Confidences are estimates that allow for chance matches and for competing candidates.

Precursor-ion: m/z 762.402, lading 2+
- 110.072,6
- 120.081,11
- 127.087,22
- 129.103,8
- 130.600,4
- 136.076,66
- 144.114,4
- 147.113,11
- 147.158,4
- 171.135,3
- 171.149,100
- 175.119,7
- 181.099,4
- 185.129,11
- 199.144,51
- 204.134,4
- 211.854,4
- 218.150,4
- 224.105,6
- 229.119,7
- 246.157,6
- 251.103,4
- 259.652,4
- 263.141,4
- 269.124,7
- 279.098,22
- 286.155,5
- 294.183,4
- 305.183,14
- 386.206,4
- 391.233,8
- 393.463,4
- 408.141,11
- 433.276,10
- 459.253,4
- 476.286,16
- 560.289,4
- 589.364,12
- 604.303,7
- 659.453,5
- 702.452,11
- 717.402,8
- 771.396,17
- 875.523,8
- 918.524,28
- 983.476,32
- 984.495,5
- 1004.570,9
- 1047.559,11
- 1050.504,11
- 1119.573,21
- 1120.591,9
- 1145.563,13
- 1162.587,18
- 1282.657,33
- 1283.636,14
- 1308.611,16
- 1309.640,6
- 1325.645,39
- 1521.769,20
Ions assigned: y1-H2O = 129.103 | immonium Y = 136.076 | y1 = 147.113 | a2 = 171.149 | b2 = 199.144 | y2 = 218.150 | int YD-CO = 251.103 | int VY = 263.141 | int YD = 279.098 | y3 = 305.183 | int YDE = 408.141 | y4-NH3 = 459.253 | y4 = 476.286 | y5 = 589.364 | y6 = 702.452 | y8 = 918.524 | y9 = 1047.559 | y10-NH3 = 1145.563 | y10 = 1162.587 | y11-NH3 = 1308.611 | y11 = 1325.645
Call: VVYDESELIK[+43.0058]SAK
Match probability: 0.90
Next best: -
Formula: C67H110N16O24
Theoretical neutral mass: 1522.7879 Da
Bonds covered: 10 of 12
Protein match: Biotin carboxylase (accC, P37798)
Protein positions: 171-183
Organism: Pseudomonas aeruginosa
Measured neutral mass: 1522.789 Da
Order not fixed by the main ion series: S6-E7

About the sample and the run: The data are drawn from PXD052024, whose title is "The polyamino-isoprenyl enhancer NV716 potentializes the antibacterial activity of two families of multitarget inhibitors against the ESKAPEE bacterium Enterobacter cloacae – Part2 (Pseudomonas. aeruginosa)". The sample material stems from Pseudomonas aeruginosa BWHPSA046. Conditions of this sample: strain: PAO1; material: total cell lysate; extract: streptavidin enrichment of desthiobiotin-clicked proteins. The protein sample was treated with trypsin for digestion. Measured on Q Exactive Plus. Fragment peaks have been charge-reduced to 1+ wherever their charge could be determined.